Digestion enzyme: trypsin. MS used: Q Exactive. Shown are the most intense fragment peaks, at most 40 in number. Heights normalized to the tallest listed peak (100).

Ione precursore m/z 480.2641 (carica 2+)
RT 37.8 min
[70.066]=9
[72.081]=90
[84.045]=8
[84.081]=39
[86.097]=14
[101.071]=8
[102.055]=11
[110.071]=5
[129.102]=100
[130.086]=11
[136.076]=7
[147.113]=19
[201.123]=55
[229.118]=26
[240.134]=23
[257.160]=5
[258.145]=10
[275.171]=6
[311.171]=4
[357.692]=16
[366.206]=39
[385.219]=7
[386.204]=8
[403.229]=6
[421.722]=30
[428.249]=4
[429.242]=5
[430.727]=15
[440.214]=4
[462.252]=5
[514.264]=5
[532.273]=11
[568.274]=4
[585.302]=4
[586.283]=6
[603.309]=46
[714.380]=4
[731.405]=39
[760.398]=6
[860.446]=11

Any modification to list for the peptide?
Modifications to report: none.

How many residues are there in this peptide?
A total of 8 residues.

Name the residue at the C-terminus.
K (lysine).

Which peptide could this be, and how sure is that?
- VEKAEQQK | 0.90

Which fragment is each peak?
[(147.113, "y(1)+"), (275.171, "y(2)+"), (403.229, "y(3)+"), (532.273, "y(4)+"), (603.309, "y(5)+"), (731.405, "y(6)+"), (366.206, "y(6)++"), (860.446, "y(7)+"), (430.727, "y(7)++"), (229.118, "b(2)+"), (428.249, "b(4)+"), (129.102, "y(1)-H2O+"), (130.086, "y(1)-NH3+"), (257.160, "y(2)-H2O+"), (258.145, "y(2)-NH3+"), (385.219, "y(3)-H2O+"), (386.204, "y(3)-NH3+"), (514.264, "y(4)-H2O+"), (585.302, "y(5)-H2O+"), (586.283, "y(5)-NH3+"), (714.380, "y(6)-NH3+"), (357.692, "y(6)-NH3++"), (421.722, "y(7)-H2O++"), (201.123, "a(2)+"), (72.081, "Imm-V"), (84.045, "Imm-E-H2O"), (84.081, "Imm-K-NH3"), (101.071, "Imm-Q"), (102.055, "Imm-E")]

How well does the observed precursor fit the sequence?
The calculated m/z is 480.2615, so the error is +5.5 ppm.

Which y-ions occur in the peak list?
y1, y2, y3, y4, y5, y6 and y7.

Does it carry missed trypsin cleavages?
1 left uncut: after K3.

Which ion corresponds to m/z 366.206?
The annotation at m/z 366.206 is y(6)++, which stands for the last 6 residues (KAEQQK), charge 2+.